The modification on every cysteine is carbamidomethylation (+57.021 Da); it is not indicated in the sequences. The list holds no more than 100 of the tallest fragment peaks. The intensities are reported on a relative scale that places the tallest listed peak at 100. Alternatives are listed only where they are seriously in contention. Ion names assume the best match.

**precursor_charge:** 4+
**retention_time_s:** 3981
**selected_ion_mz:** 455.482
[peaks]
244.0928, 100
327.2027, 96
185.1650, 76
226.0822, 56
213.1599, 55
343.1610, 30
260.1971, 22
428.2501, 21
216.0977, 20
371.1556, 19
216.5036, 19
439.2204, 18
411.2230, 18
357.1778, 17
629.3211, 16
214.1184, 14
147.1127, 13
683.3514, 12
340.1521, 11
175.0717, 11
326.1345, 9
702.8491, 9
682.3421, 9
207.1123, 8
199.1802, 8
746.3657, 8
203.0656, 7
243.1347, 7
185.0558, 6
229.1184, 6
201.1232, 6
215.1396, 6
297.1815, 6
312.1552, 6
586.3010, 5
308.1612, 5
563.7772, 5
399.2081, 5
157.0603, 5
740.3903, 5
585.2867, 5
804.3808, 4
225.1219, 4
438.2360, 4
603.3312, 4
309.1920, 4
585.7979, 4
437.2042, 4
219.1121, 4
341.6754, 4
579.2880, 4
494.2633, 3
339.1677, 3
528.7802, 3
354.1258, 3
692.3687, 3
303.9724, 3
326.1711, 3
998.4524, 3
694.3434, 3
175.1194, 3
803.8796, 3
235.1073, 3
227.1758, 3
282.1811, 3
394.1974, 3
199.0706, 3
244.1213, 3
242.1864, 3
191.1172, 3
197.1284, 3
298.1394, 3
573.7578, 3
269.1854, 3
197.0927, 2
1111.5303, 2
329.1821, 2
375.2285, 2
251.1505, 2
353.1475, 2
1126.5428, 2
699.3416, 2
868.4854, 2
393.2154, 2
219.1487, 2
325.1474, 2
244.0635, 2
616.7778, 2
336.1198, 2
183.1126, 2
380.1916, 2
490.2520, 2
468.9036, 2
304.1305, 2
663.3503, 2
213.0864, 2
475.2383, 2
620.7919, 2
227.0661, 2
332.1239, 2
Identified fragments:
147.1127	y1
185.1650	a2
213.1599	b2
242.1864	y2-H2O
260.1971	y2
375.2285	y3
468.9036	y12(3+)
490.2520	y4
528.7802	y9(2+)
585.7979	y10(2+)
586.3010	y5-NH3
603.3312	y5
620.7919	y11-NH3(2+)
629.3211	y11(2+)
694.3434	y12-NH3(2+)
702.8491	y12(2+)
740.3903	y6
746.3657	y13(2+)
803.8796	y14(2+)
804.3808	y14(2+) 13C
868.4854	y7
Proposed peptides: {"VLDSFSNGMKHLDDLK": 0.99}
Modified residues: none
Calculated mass: 1817.8982 Da
Intensity explained: 26%
Bond coverage: 13 of 15
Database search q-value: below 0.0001
Protein match: Hemoglobin subunit beta (HBB, P02070)
Protein's organism: Bos taurus

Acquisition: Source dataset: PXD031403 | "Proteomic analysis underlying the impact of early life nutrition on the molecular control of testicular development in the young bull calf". Species sampled: Bos taurus. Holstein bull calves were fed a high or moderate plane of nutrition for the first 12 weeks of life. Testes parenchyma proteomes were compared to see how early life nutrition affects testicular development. Experimental condition: material: testes parenchyma. Digestion protease: trypsin. MS2 spectra: HCD, acquired on Q Exactive.